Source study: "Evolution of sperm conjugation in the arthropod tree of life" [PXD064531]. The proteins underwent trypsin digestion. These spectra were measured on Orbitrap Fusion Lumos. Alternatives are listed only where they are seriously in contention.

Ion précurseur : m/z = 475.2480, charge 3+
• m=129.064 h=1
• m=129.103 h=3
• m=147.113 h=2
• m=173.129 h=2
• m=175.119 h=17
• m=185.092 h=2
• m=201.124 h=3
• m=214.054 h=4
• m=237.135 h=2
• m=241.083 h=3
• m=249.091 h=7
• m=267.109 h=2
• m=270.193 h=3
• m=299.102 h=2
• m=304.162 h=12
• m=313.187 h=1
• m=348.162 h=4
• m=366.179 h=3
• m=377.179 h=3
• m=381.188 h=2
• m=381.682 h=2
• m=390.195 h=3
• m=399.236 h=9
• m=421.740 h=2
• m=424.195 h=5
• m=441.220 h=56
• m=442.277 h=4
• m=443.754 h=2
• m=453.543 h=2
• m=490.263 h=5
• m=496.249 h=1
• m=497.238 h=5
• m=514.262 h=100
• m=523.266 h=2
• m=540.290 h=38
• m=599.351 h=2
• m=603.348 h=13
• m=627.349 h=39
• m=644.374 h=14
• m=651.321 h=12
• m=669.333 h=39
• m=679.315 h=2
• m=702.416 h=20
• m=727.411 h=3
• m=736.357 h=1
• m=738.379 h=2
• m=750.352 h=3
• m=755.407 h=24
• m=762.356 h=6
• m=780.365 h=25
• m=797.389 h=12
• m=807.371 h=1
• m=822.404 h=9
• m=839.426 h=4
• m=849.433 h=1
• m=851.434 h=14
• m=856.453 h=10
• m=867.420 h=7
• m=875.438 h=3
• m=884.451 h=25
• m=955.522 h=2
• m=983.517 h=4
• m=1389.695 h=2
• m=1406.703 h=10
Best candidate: RLEDLQEVHER
ID confidence: almost certain
Not ruled out: none
Chemical formula: C59H98N20O21
Monoisotopic mass: 1422.7215 Da
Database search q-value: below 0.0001
Neutral mass: 1422.722 Da
Ion assignments:
• m=129.064 h=1 [?]
• m=129.103 h=3 [?]
• m=147.113 h=2 [?]
• m=173.129 h=2 [?]
• m=175.119 h=17 [y1]
• m=185.092 h=2 [?]
• m=201.124 h=3 [?]
• m=214.054 h=4 [?]
• m=237.135 h=2 [VH internal]
• m=241.083 h=3 [?]
• m=249.091 h=7 [?]
• m=267.109 h=2 [HE internal]
• m=270.193 h=3 [b2]
• m=299.102 h=2 [?]
• m=304.162 h=12 [y2]
• m=313.187 h=1 [?]
• m=348.162 h=4 [?]
• m=366.179 h=3 [EVH internal]
• m=377.179 h=3 [?]
• m=381.188 h=2 [?]
• m=381.682 h=2 [?]
• m=390.195 h=3 [y6-H2O++]
• m=399.236 h=9 [b3]
• m=421.740 h=2 [?]
• m=424.195 h=5 [y3-NH3]
• m=441.220 h=56 [y3]
• m=442.277 h=4 [?]
• m=443.754 h=2 [?]
• m=453.543 h=2 [?]
• m=490.263 h=5 [?]
• m=496.249 h=1 [b4-H2O]
• m=497.238 h=5 [b4-NH3]
• m=514.262 h=100 [b4]
• m=523.266 h=2 [y4-NH3]
• m=540.290 h=38 [y4]
• m=599.351 h=2 [a5]
• m=603.348 h=13 [?]
• m=627.349 h=39 [b5]
• m=644.374 h=14 [?]
• m=651.321 h=12 [y5-H2O]
• m=669.333 h=39 [y5]
• m=679.315 h=2 [?]
• m=702.416 h=20 [?]
• m=727.411 h=3 [a6]
• m=736.357 h=1 [?]
• m=738.379 h=2 [b6-NH3]
• m=750.352 h=3 [?]
• m=755.407 h=24 [b6]
• m=762.356 h=6 [?]
• m=780.365 h=25 [y6-NH3]
• m=797.389 h=12 [y6]
• m=807.371 h=1 [?]
• m=822.404 h=9 [?]
• m=839.426 h=4 [?]
• m=849.433 h=1 [?]
• m=851.434 h=14 [?]
• m=856.453 h=10 [a7]
• m=867.420 h=7 [b7-NH3]
• m=875.438 h=3 [?]
• m=884.451 h=25 [b7]
• m=955.522 h=2 [a8]
• m=983.517 h=4 [b8]
• m=1389.695 h=2 [?]
• m=1406.703 h=10 [?]
Probably mixed in: TM[+15.9949]VLISDR (2+), giving 249.091 -> b2, 348.162 -> b3, 377.179 -> y3, 490.263 -> y4, 603.348 -> y5, 702.416 -> y6